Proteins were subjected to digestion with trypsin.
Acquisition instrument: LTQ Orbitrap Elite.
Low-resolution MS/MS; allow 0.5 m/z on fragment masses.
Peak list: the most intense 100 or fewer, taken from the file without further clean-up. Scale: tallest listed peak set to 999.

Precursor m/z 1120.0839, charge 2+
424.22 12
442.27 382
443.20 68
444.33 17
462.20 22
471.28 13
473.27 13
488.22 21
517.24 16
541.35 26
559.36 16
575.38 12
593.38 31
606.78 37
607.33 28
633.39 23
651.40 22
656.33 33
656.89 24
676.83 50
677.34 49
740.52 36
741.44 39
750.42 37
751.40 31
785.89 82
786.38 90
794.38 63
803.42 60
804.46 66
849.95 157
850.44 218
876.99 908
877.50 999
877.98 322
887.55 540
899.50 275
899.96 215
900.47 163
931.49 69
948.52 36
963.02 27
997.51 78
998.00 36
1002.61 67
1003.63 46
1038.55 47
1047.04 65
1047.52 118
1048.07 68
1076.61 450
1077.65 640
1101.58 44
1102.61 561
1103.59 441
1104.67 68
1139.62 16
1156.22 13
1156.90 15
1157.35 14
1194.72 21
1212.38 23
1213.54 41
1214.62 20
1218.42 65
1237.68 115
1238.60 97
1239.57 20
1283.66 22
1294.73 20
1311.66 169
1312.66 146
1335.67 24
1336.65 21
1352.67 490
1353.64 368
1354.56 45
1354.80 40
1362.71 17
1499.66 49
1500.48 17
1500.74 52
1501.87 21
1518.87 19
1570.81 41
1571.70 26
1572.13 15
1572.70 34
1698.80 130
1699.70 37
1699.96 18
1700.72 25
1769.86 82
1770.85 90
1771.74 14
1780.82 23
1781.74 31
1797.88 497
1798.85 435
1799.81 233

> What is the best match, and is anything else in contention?
1. SNLGDPHRNFVDFAQVPVVK | confident, 99%

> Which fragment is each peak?
y4: 442.27
y5: 541.35
y7: 740.52
y8: 887.55
y9: 1002.61
y10: 1101.58
y15++: 876.99
y17++: 963.02
y19++: 1076.61
b8: 877.50
b11: 1237.68
b12: 1352.67
b13: 1499.66
b14: 1570.81
b14++: 785.89
b15: 1698.80
b15++: 849.95
b16: 1797.88
b16++: 899.50
b19++: 1047.52
y6-H2O: 651.40
b12-NH3: 1335.67
b16-NH3: 1780.82
a16: 1769.86
y4 isotope: 443.20
y9 isotope: 1003.63
b11 isotope: 1238.60
b12-NH3 isotope: 1336.65
b12 isotope: 1353.64
b13 isotope: 1500.48
b14 isotope: 1571.70
b15 isotope: 1699.70
b16 isotope: 1798.85

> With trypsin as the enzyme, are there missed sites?
n = 1; after R8.

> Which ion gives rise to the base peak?
It is b8 at m/z 877.50: the first 8 residues (SNLGDPHR), charge 1+.